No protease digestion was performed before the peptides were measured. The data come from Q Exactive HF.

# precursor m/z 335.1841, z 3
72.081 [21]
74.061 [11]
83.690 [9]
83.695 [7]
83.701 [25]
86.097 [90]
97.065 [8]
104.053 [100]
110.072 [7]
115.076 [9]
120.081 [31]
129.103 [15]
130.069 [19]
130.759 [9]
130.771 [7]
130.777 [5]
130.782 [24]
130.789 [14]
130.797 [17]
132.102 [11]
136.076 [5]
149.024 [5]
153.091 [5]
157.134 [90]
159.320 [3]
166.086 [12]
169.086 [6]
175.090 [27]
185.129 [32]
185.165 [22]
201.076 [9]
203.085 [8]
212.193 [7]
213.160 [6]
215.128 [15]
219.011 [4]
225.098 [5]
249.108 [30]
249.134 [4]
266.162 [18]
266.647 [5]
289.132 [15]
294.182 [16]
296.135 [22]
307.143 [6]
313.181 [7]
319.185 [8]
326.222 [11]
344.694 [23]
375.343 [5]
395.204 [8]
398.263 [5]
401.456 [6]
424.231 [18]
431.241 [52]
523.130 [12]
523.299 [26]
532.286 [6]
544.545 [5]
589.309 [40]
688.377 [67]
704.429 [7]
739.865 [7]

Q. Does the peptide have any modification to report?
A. None to report.

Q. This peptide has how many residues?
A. The peptide is 9 residues long.

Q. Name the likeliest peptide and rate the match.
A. {"MAIVGTHKF": "high"}

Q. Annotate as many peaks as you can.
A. 166.086 is y1 +F; 294.182 is y2 +K; 431.241 is y3 +H; 532.286 is y4 +T; 266.647 is y4++; 589.309 is y5 +G; 688.377 is y6 +V; 344.694 is y6++; 203.085 is b2 +MA; 175.090 is a2; 157.134 is AI-CO internal; 185.129 is AI internal; 185.165 is IV-CO internal; 213.160 is IV internal; 266.162 is HK internal; 296.135 is GTH internal; 395.204 is VGTH internal; 424.231 is GTHK internal; 72.081 is immonium V; 74.061 is immonium T; 86.097 is immonium L/I; 104.053 is immonium M; 110.072 is immonium H; 120.081 is immonium F

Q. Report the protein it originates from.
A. Monocarboxylate transporter 4 (SLC16A3, O15427), residues 344 to 352.

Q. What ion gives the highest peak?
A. The ion immonium M accounts for m/z 104.053: the immonium ion of methionine.